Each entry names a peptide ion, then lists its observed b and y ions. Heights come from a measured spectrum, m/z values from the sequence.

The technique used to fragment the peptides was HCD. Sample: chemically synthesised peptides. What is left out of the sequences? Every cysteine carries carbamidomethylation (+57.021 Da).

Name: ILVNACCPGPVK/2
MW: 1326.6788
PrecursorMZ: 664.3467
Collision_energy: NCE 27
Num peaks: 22
147.113 90 y1+
227.175 999 b2+
326.244 140 b3+
343.234 50 y3+
400.255 30 y4+
409.188 20 y7++
440.287 50 b4+
444.707 20 y8++
497.308 280 y5+
501.728 120 y9++
511.324 60 b5+
551.263 320 y10++
607.805 90 y11++
657.339 150 y6+
671.354 10 b6+
817.370 410 y7+
831.385 20 b7+
888.407 370 y8+
1002.450 839 y9+
1101.518 629 y10+
1181.581 20 b11+
1214.602 50 y11+

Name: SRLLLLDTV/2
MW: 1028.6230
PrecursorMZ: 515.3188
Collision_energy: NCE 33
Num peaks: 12
118.086 170 y1+
219.134 300 y2+
244.140 40 b2+
292.200 10 b5++
334.161 20 y3+
357.224 30 b3+
456.779 30 b8++
470.309 220 b4+
583.393 629 b5+
696.477 470 b6+
811.504 999 b7+
912.551 160 b8+

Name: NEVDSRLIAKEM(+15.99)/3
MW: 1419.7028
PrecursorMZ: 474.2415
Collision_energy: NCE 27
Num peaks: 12
166.053 80 y1+
244.093 200 b2+
295.096 40 y2+
343.161 40 b3+
423.191 40 y3+
438.752 20 y7++
482.268 490 y8++
494.228 260 y4+
539.782 999 y9++
589.316 989 y10++
607.312 50 y5+
653.837 210 y11++

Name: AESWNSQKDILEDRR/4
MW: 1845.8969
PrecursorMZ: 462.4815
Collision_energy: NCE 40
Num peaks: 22
166.114 380 y2++
175.119 999 y1+
201.087 350 b2+
223.627 190 y3++
288.148 20 y4++
331.220 559 y2+
344.690 100 y5++
401.233 569 y6++
420.562 20 y10+++
446.247 80 y3+
458.576 20 y11+++
458.746 240 y7++
522.793 230 y8++
558.269 130 b14+++
575.290 50 y4+
586.823 130 y9++
630.339 490 y10++
687.360 579 y11++
688.374 140 y5+
780.400 50 y12++
801.458 60 y6+
916.485 40 y7+